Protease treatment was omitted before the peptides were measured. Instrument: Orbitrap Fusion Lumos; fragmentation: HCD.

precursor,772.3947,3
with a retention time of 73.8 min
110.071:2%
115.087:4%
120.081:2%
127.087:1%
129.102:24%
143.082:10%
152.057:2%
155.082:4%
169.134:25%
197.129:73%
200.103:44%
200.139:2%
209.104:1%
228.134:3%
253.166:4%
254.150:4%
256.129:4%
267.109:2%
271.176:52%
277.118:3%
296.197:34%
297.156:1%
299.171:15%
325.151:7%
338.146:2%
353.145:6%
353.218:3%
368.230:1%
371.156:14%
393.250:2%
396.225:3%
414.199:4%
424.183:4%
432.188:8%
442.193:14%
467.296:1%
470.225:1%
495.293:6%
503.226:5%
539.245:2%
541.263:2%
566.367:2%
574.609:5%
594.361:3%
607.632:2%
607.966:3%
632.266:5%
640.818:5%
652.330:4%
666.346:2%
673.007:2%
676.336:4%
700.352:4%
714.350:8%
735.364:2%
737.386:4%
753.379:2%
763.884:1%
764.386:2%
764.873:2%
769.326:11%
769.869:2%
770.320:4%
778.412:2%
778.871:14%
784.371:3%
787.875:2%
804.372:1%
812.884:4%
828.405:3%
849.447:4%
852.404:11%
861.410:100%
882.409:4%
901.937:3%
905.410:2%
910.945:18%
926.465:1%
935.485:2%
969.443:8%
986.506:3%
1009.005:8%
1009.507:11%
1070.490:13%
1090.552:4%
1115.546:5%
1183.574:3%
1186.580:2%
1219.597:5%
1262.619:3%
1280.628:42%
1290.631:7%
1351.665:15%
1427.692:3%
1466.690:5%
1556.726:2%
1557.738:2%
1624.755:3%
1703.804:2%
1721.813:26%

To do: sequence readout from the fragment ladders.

Precursor neutral mass is 2314.162 Da (m/z 772.3947, charge state 3+).

Beginning at water plus a proton (19.018), read the y ions from the C-terminus:
y 432.188: +413.170 = an open gap
y 503.226: +71.038 = A
y 632.266: +129.040 = E
y 769.326: +137.060 = H
y 882.409: +113.083 = L/I
y 969.443: +87.034 = S
y 1070.490: +101.047 = T
y 1183.574: +113.084 = L/I
y 1280.628: +97.054 = P
y 1351.665: +71.037 = A
y 1466.690: +115.025 = D
y 1624.755: +158.065 = a gap, perhaps A + S, or G + T
y 1721.813: +97.058 = P
The whole peptide (MH+) lies 593.36 above the last y ion, matching an open gap

From a start of one proton (1.007), the b ions read from the N-terminal end:
b2 143.082: +142.075 = tentatively A + A
b3 200.103: +57.021 = G
b4 299.171: +99.068 = V
b5 396.225: +97.054 = P
b6 495.293: +99.068 = V
b7 594.361: +99.068 = V

Result: {142.075}GVPVVP{158.065}DAPLTSLHEA{413.170}, incomplete where a mass is shown. Any L could be I.

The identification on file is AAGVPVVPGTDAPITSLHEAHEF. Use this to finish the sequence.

142.075 = AA (calculated 142.074)
158.065 = GT (calculated 158.069)
413.170 = HEF (calculated 413.170)
Whole peptide: calculated 2314.159 Da, measured 2314.162.

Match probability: 99%
Ions assigned:
y(16) 2+ 861.410
internal VP 197.129
a(4) 271.176
b(3) 200.103
y(11) 1280.628
internal VPV 296.197
y(16) 1721.813
internal VP-CO 169.134
y(17) 2+ 910.945
b(4) 299.171
y(12) 1351.665
internal PGTD 371.156
internal PGTDA 442.193
y(9) 1070.490
y(19) 2+ iso1 1009.507
y(6) 769.326
y(16)-H2O 2+ 852.404
b(2) 143.082
y(19) 2+ 1009.005
y(8) 969.443
y(3) 432.188
b(6) 495.293
y(5) 632.266
y(4) 503.226
y(11) 2+ 640.818
y(13) 1466.690
internal PGT 256.129
y(15) 2+ 812.884
internal PG 155.082
y(7) 882.409
internal GVP 254.150
a(2) 115.087
y(12) 2+ 676.336
y(15) 1624.755
y(10) 1183.574
b(5) 396.225
y(2)-H2O 277.118
internal AGV 228.134
y(11)-H2O 1262.619
internal GVPV 353.218
y(17)-H2O 2+ 901.937
y(14) 2+ 784.371
b(7) 594.361
internal HEA 338.146
Imm-H 110.071
Imm-F 120.081
y(16)-H2O 1703.804
internal HE 267.109
a(7) 566.367
internal PVVP 393.250
internal PGTDAP 539.245
internal AH 209.104
internal PG-CO 127.087
a(5) 368.230
a(6) 467.296